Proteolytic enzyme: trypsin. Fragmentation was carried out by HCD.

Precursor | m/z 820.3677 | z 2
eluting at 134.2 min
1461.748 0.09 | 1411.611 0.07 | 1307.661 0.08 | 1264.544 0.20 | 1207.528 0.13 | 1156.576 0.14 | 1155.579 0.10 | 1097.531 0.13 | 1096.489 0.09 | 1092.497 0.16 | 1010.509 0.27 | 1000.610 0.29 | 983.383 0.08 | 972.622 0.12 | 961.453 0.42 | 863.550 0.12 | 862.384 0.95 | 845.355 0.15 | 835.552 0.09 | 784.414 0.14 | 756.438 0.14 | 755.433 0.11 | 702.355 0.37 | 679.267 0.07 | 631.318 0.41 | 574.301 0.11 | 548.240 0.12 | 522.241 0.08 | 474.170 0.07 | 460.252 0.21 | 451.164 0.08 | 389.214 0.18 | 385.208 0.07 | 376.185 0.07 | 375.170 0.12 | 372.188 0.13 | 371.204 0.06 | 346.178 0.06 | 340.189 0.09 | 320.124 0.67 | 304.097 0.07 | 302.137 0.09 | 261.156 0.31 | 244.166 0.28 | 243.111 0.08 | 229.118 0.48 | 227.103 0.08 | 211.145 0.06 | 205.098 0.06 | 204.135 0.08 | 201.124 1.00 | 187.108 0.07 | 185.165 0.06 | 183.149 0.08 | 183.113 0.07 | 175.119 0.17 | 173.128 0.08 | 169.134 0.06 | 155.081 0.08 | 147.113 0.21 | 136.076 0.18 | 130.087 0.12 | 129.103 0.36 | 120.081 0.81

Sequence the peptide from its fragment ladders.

The precursor is at m/z 820.3677, its charge is 2+, and its neutral mass is 1638.721 Da.

With water plus a proton (19.018) as the starting point, the y ladder from the C-terminus reads:
y1 147.113: +128.095 = K
y2 204.135: +57.022 = G
y3 261.156: +57.021 = G
y4 389.214: +128.058 = Q
y5 460.252: +71.038 = A
y6 574.301: +114.049 = N
y7 631.318: +57.017 = G
y8 702.355: +71.037 = A
y9 862.384: +160.029 = C(+57.02)
y10 961.453: +99.069 = V
y11 1092.497: +131.044 = M
y12 1207.528: +115.031 = D
y13 1264.544: +57.016 = G
y14 1411.611: +147.067 = F
Going from the last y ion to the whole peptide (MH+): 228.12 = a gap that may be D + L/I, or E + V (this step gives no order)

b series (read from the N-terminus; start 1.007, a proton):
b2 229.118: +228.111 = a gap that may be D + L/I, or E + V, or M + P (this step gives no order)
b3 376.185: +147.067 = F
b5 548.240: +172.055 = a gap that may be D + G (this step gives no order)

From these steps alone: (228.111 Da)FGDMVC[Carbamidomethyl]AGNAQGGK.

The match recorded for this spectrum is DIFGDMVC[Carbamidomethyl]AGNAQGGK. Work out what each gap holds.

228.111 Da is DI, whose residues add up to 228.111.
Calculated mass 1638.713 Da; observed 1638.721 Da.

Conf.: confident
Marked peaks: 120.08: immonium F, 129.10: y1-H2O, 130.09: y1-NH3, 147.11: y1, 187.11: y2-NH3, 201.12: a2, 204.14: y2, 205.10: internal FG, 229.12: b2, 243.11: internal AGN, 261.16: y3, 304.10: internal GDM, 320.12: internal FGD, 371.20: y4-H2O, 372.19: y4-NH3, 376.19: b3, 389.21: y4, 451.16: internal FGDM, 460.25: y5, 548.24: b5, 574.30: y6, 631.32: y7, 702.36: y8, 845.36: y9-NH3, 862.38: y9, 961.45: y10, 1092.50: y11, 1207.53: y12, 1264.54: y13, 1411.61: y14